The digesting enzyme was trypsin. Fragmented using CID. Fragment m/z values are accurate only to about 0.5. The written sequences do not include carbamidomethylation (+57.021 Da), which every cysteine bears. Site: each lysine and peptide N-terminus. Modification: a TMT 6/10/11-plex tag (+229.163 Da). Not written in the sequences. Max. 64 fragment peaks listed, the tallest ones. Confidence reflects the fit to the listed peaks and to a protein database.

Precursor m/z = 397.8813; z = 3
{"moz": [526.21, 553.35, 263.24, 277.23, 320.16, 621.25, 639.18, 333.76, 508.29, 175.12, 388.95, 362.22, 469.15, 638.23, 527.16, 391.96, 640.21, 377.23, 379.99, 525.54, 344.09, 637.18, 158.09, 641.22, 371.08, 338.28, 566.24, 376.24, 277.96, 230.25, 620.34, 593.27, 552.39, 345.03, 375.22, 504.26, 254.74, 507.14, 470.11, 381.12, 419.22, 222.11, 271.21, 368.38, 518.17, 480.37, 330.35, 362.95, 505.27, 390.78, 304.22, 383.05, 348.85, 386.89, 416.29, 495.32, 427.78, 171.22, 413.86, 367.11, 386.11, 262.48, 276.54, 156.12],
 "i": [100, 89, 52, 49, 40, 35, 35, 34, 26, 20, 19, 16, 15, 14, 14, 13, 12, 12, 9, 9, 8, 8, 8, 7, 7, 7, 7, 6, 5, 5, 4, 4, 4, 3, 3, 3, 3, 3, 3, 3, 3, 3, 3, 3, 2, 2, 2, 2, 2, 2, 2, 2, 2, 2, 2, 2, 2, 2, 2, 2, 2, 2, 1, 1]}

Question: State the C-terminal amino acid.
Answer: It is arginine (R).

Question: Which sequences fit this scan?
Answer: WHLGMYR
P(correct): 0.99

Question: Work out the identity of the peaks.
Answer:
158.09: y1-17
175.12: y1
277.23: b2^2
320.16: y5^2 or y2-18
333.76: b3^2
338.28: y2
362.22: b4^2
388.95: y6^2
391.96: parent-18^3
469.15: y3
470.11: y3 M+1
526.21: y4
527.16: y4 M+1
553.35: b2
639.18: y5
640.21: y5 M+1

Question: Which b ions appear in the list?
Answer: b2, b3 and b4.

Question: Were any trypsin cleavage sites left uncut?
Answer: It has none.